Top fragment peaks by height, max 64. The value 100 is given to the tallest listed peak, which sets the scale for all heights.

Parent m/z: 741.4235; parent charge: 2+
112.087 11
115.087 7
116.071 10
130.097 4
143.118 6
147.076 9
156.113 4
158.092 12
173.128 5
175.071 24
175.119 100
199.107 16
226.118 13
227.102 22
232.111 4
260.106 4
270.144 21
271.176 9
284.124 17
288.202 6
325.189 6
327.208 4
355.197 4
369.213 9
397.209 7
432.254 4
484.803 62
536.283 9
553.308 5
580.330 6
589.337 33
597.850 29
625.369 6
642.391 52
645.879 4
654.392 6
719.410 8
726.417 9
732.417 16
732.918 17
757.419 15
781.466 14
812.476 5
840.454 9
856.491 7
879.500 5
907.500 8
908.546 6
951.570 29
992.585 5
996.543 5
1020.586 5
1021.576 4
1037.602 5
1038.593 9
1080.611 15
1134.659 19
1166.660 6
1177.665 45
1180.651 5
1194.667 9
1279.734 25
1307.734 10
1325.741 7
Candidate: SSLPEGIRPGTVLR
Match confidence: 90%
PTMs: none | Theoretical neutral mass: 1480.8362 Da | Error: -2.5 ppm | Matched intensity: 73% | Cleavages seen: 6 of 13 | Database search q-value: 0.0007 | Source protein: Galectin-7 (LGALS7, P47929) | Position in protein: 8-21 | Taxon: Homo sapiens | Observed mass: 1480.832 Da
Peak identities: R-NH3 immonium (112.087) | a_2 (147.076) | y_1-NH3 (158.092) | b_2 (175.071) | y_1 (175.119) | int. PE-CO (199.107) | int. PE (227.102) | b_3-H2O (270.144) | y_2-NH3 (271.176) | int. PEG (284.124) | y_2 (288.202) | int. PGTV (355.197) | int. LPEG (397.209) | y_9++ (484.803) | int. PEGIR (553.308) | y_11-NH3++ (589.337) | y_11++ (597.850) | y_6-NH3 (625.369) | y_6 (642.391) | y_12-NH3++ (645.879) | y_12++ (654.392) | p-H2O++ (732.417) | p-H2O++ isotope (732.918) | y_7-NH3 (781.466) | b_8 (840.454) | y_9-NH3 (951.570) | y_10-NH3 (1080.611) | y_11-NH3 (1177.665) | a_13 (1279.734) | b_13 (1307.734)

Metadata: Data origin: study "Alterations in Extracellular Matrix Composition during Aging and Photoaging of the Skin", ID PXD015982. This one is from Homo sapiens. Experimental condition: material: skin, forearm (sun-exposed). Digestion protease: trypsin. Measurements were performed with LTQ Orbitrap Velos as the instrument.